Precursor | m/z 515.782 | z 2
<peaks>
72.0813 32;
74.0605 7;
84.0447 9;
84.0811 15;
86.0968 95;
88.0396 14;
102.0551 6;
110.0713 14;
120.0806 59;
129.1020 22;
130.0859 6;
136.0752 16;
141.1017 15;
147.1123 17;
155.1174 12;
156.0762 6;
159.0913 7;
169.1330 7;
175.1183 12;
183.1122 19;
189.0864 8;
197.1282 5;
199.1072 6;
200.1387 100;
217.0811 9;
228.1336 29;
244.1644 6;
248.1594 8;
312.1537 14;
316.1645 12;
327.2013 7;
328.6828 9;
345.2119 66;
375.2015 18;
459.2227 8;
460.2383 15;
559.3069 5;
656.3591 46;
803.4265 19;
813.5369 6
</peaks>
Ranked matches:
- NLFPVDPTK | 99%
Modified residues: none
Formula: C48H75N11O14
Bonds covered: 7 of 8
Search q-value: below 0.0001
Source protein: Uncharacterized protein (PHATRDRAFT_32471, B7FRR7)
Protein positions: 94-102
Residues the ladder does not order: N1-L2
Peak labels: 72.0813 imm(V); 74.0605 imm(T); 84.0811 imm(K-NH3); 86.0968 imm(L/I); 88.0396 imm(D); 120.0806 imm(F); 129.1020 y1-H2O; 130.0859 y1-NH3; 147.1123 y1; 169.1330 internal PV-CO; 197.1282 internal PV; 199.1072 internal PT; 200.1387 a2; 228.1336 b2; 248.1594 y2; 312.1537 internal PVD; 327.2013 y3-H2O; 328.6828 y6++; 345.2119 y3; 375.2015 b3; 459.2227 internal FPVD; 460.2383 y4; 559.3069 y5; 656.3591 y6; 803.4265 y7

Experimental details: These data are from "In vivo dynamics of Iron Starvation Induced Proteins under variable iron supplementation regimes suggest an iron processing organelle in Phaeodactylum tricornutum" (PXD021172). organism=Phaeodactylum tricornutum. Recorded for this sample: material: cells. Proteolytic enzyme: trypsin. The spectra were recorded on Q Exactive Plus.